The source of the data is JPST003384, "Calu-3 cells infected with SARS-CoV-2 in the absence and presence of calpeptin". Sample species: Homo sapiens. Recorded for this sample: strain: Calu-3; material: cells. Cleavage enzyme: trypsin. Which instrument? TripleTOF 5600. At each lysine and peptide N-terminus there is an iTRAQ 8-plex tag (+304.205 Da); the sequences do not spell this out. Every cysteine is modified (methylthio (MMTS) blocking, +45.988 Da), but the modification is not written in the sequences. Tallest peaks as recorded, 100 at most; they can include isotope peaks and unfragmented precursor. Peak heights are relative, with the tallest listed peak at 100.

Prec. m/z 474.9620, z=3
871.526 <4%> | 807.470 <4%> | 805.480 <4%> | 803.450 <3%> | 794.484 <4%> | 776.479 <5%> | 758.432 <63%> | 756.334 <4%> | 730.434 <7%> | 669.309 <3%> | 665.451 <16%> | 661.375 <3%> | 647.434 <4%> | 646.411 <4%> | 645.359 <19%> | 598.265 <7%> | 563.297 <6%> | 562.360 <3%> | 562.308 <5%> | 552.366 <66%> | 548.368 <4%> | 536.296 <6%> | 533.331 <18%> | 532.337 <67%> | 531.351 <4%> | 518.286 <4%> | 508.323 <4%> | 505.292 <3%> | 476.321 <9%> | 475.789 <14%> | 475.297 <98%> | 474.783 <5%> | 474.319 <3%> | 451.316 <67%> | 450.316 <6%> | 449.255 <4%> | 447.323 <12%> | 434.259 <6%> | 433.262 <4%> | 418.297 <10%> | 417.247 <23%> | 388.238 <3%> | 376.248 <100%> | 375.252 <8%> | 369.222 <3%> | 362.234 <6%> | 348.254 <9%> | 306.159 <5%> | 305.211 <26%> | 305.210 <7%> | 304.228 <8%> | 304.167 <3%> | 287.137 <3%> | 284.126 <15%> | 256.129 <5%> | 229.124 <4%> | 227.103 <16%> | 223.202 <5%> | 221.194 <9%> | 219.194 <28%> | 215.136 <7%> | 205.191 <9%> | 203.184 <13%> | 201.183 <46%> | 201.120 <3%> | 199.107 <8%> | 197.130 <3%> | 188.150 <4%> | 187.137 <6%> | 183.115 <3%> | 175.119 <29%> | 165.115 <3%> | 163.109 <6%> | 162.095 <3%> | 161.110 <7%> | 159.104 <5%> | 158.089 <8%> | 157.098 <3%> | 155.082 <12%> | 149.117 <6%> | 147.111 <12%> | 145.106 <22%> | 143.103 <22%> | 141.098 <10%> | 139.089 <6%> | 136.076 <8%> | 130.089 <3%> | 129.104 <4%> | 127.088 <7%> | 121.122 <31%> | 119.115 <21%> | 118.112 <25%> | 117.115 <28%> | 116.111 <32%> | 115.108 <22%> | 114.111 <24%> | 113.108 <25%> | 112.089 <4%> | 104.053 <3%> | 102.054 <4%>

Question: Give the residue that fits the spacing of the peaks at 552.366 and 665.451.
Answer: A difference of 113.085 is observed; it matches leucine or isoleucine (L/I), residue mass 113.084.

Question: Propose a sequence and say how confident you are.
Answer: AVGPEITK
Certainty: 0.99

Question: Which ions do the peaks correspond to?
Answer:
m/z 102.054: imm E
m/z 113.108: reporter ion
m/z 114.111: reporter ion
m/z 115.108: reporter ion
m/z 116.111: reporter ion
m/z 117.115: reporter ion
m/z 118.112: reporter ion
m/z 119.115: reporter ion
m/z 121.122: reporter ion
m/z 305.211: tag ion
m/z 348.254: a1
m/z 376.248: b1
m/z 447.323: a2
m/z 451.316: y1
m/z 532.337: b3
m/z 552.366: y2
m/z 647.434: y3-H2O
m/z 665.451: y3
m/z 730.434: a5
m/z 758.432: b5
m/z 776.479: y4-H2O
m/z 794.484: y4
m/z 871.526: b6

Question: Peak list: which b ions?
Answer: b1, b3, b5 and b6.